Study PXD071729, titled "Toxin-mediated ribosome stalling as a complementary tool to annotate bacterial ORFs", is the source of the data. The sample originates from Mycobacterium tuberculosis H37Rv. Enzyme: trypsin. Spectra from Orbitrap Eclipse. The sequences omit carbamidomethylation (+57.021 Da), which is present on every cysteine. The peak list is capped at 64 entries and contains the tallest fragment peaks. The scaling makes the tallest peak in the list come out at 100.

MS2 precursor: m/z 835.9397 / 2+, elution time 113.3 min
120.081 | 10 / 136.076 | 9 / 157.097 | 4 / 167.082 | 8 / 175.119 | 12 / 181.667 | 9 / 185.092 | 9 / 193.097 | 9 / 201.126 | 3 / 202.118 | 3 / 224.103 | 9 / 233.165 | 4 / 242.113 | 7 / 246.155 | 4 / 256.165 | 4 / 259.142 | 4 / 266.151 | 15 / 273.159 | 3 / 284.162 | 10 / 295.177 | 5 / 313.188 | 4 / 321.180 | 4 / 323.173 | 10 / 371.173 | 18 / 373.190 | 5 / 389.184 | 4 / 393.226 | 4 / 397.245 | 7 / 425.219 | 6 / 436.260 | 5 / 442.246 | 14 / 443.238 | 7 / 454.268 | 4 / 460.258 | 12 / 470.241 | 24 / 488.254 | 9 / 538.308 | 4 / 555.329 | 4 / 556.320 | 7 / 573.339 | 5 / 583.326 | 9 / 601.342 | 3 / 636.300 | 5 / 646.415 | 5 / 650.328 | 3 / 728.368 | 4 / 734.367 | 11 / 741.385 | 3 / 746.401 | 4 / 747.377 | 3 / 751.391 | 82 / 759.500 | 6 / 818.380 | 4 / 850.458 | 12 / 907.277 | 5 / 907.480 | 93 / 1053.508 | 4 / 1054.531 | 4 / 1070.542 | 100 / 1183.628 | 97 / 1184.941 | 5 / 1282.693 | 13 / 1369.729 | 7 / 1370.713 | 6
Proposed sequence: FGPSVLYGVPNFFAR, 0.99
Chemical formula: C82H115N19O19
Precursor mass error: +1.9 ppm
Matched intensity: 78%
Bond coverage: 10 of 14
From protein: p-hydroxybenzoic acid--AMP ligase FadD22 (fadD22, P9WQ61)
Location: 235-249
Organism: Mycobacterium tuberculosis
Measured neutral mass: 1669.865 Da
Residues whose order the peaks leave open: F1-P3, P10-F12
Interpreted peaks:
  120.08 immonium F
  136.08 immonium Y
  157.10 internal GV
  167.08 internal PS-H2O
  175.12 y_1
  185.09 internal PS
  224.10 internal GPS-H2O
  242.11 internal GPS
  246.16 y_2
  266.15 internal PSV-H2O
  284.16 internal PSV
  371.17 b_4-H2O
  389.18 b_4
  393.23 y_3
  397.25 internal PSVL
  460.26 a_5
  470.24 b_5-H2O
  488.25 b_5
  573.34 a_6
  583.33 b_6-H2O
  601.34 b_6
  734.37 y_6-NH3
  751.39 y_6
  850.46 y_7
  907.48 y_8
  1053.51 y_9-NH3
  1070.54 y_9
  1183.63 y_10
  1282.69 y_11
  1369.73 y_12